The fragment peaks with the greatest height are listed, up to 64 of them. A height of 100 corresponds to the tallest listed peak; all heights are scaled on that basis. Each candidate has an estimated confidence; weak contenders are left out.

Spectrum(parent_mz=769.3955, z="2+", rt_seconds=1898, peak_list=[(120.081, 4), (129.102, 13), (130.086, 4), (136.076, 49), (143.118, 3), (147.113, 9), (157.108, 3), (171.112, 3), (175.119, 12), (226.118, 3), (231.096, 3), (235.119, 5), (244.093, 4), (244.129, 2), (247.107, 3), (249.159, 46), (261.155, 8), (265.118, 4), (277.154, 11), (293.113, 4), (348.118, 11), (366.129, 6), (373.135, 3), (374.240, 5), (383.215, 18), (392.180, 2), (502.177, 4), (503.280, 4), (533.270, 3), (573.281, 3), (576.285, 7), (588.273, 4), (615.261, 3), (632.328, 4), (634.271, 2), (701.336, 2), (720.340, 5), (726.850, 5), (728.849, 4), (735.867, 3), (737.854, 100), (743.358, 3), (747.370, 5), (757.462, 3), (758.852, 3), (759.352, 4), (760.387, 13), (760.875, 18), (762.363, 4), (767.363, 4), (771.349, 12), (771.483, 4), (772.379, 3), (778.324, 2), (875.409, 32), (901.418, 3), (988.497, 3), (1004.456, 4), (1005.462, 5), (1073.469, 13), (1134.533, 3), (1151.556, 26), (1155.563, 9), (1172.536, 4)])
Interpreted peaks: y1 (175.119); y3 (383.215); b10 (1155.563); y1-H2O (157.108); prec-H2O(2+) (760.387); prec-NH3(2+) (760.875)
Sequences that fit: {"RTSPEELLNDHAR": "very low, 35%"}

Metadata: Organism of origin: Homo sapiens. The study asks how cancer cells acquire resistance to PROTAC protein degraders. Total proteomes of degrader-resistant cancer cell lines, such as MZ1-resistant SUM159 cells, were compared with parental cells to identify resistance mechanisms, which pointed to the drug efflux pump MDR1. Experimental condition: strain: SUM159; material: cancer cells; resistance: MZ1-resistant; extract: total proteome. Proteins were digested with trypsin. How were the ions fragmented? By HCD.